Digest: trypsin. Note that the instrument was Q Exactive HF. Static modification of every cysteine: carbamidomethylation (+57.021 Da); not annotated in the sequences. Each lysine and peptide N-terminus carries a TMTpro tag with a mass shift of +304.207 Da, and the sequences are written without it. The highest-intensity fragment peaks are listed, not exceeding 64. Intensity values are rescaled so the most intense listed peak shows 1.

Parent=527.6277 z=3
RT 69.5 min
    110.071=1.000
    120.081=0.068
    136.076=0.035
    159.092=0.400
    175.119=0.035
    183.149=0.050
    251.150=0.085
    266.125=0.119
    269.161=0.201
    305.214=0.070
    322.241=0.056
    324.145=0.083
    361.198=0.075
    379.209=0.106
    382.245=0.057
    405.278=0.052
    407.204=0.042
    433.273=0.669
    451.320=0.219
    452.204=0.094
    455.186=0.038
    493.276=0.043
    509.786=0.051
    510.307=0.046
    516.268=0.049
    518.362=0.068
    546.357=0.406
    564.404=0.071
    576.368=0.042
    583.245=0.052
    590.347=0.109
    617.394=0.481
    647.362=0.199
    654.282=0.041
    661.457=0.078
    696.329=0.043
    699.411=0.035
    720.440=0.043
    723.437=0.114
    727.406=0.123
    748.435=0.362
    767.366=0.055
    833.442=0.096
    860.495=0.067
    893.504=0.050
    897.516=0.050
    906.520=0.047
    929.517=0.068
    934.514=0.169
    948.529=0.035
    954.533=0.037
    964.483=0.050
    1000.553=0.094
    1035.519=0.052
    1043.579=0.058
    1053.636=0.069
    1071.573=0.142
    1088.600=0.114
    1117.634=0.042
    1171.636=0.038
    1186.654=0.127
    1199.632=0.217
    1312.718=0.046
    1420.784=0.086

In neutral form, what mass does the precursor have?
A neutral mass of 1579.861 Da follows from (m/z − 1.00728) × 3.

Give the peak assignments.
269.161  y2 +HL
382.245  y3 +L
510.307  y4 +Q
647.362  y5 +H
833.442  y6 +W
964.483  y7 +M
1035.519  y8 +A
433.273  b1 +Q
546.357  b2 +I
617.394  b3 +A
748.435  b4 +M
934.514  b5 +W
1071.573  b6 +H
1199.632  b7 +Q
1312.718  b8 +L
251.150  y2-H2O
493.276  y4-NH3
405.278  a1
518.362  a2
720.440  a4
906.520  a5
1043.579  a6
1171.636  a7
266.125  int. HQ
324.145  int. WH
379.209  int. HQL
452.204  int. WHQ
455.186  int. MWH
516.268  int. HQLH
583.245  int. MWHQ
110.071  Imm-H
159.092  Imm-W
305.214  whole tag

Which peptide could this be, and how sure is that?
QIAMWHQLHL
Est. probability: 0.99

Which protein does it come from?
Synaptotagmin-13 (Syt13, Q925B5), residues 417 to 426.

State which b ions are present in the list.
b1, b2, b3, b4, b5, b6, b7 and b8.

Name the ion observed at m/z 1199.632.
m/z 1199.632 is labelled b7, which refers to the first 7 residues (QIAMWHQ), charge 1+.

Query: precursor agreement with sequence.
Since the calculated m/z is 527.6279, the error works out to -0.3 ppm.